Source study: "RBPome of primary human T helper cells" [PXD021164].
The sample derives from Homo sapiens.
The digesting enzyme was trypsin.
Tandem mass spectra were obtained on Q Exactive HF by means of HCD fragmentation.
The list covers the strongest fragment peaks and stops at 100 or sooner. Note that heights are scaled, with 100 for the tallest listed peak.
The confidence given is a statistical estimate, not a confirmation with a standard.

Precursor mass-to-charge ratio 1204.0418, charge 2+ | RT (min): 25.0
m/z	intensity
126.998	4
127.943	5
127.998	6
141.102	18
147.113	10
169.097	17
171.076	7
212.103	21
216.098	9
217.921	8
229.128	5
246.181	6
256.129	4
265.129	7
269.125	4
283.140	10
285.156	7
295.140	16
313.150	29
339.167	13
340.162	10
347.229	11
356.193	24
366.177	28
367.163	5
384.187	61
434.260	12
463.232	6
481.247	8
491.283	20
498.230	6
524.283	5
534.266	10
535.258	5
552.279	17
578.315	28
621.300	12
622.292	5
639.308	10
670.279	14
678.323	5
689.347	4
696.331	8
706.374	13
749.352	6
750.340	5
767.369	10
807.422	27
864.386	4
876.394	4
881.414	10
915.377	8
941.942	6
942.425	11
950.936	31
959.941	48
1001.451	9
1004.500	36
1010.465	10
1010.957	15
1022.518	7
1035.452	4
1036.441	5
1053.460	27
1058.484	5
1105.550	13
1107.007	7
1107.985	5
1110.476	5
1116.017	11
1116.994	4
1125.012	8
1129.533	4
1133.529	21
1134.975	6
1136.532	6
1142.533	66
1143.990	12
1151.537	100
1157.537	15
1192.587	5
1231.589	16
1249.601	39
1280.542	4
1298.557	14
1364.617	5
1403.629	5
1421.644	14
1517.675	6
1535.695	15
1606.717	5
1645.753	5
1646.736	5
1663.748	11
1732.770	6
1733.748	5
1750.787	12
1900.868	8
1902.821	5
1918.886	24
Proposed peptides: unassigned
Neutral mass: 2406.069 Da